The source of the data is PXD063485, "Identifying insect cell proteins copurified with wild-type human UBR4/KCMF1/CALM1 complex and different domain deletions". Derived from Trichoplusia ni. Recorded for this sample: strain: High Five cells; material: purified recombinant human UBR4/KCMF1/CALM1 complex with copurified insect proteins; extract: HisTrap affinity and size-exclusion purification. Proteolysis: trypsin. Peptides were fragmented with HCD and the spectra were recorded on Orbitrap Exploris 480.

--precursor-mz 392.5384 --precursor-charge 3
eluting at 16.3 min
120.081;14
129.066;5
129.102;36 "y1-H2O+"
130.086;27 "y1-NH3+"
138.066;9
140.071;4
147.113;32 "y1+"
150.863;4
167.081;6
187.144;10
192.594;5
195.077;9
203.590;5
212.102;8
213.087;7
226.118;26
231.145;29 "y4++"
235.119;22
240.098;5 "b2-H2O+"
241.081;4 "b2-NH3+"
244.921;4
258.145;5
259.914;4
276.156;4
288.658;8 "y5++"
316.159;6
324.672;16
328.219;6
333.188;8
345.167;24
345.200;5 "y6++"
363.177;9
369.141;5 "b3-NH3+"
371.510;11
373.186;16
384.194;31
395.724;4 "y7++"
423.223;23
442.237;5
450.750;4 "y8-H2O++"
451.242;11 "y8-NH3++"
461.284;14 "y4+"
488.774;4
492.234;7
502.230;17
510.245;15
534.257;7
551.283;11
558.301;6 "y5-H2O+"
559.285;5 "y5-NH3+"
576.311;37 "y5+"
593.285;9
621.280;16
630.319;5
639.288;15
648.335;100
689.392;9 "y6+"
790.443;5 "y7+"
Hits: {"QEQTLDTRGK": "99%"}
Modified residues: none
Chemical formula: C47H82N16O19
Calculated monoisotopic mass: 1174.5942 Da
Backbone bonds with an ion: 5 of 9
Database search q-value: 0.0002
Species: Trichoplusia ni
Precursor neutral mass: 1174.593 Da
Order not shown by the fragments: Q1-Q3, T7-G9